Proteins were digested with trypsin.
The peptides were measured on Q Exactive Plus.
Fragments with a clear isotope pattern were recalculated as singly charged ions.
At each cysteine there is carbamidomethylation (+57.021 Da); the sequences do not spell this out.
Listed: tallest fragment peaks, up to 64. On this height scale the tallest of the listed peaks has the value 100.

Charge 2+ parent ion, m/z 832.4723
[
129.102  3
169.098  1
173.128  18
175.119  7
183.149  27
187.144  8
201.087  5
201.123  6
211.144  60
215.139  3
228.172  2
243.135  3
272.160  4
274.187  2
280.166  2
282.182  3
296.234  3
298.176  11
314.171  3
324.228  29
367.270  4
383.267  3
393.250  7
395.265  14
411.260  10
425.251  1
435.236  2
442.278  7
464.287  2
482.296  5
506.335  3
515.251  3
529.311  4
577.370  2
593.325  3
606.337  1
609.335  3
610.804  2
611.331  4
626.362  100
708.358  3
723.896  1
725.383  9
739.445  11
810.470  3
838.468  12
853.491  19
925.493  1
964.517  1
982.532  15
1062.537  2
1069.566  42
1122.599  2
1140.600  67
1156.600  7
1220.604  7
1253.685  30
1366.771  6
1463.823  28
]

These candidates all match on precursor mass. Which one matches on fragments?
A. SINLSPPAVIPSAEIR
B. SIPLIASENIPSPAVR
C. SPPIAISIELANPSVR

SIPLIASENIPSPAVR, candidate B. Series b and y, matched ions: 3 for A, 17 for B and 2 for C.

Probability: 99%
Marked peaks:
| m/z | ion |
|---|---|
| 175.119 | y1 |
| 274.187 | y2 |
| 442.278 | y4 |
| 529.311 | y5 |
| 626.362 | y6 |
| 739.445 | y7 |
| 853.491 | y8 |
| 982.532 | y9 |
| 1069.566 | y10 |
| 1140.600 | y11 |
| 1253.685 | y12 |
| 1366.771 | y13 |
| 1463.823 | y14 |
| 201.123 | b2 |
| 298.176 | b3 |
| 411.260 | b4 |
| 925.493 | b9 |
| 425.251 | y4-NH3 |
| 609.335 | y6-NH3 |
| 964.517 | y9-H2O |
| 1122.599 | y11-H2O |
| 723.896 | y14-NH3++ |
| 280.166 | b3-H2O |
| 393.250 | b4-H2O |
| 506.335 | b5-H2O |
| 577.370 | b6-H2O |
| 173.128 | a2 |
| 383.267 | a4 |
| 169.098 | int. PA |
| 183.149 | int. IP-CO |
| 211.144 | int. IP |
| 272.160 | int. IAS |
| 324.228 | int. IPL |
| 395.265 | int. PLIA |
| 482.296 | int. PLIAS |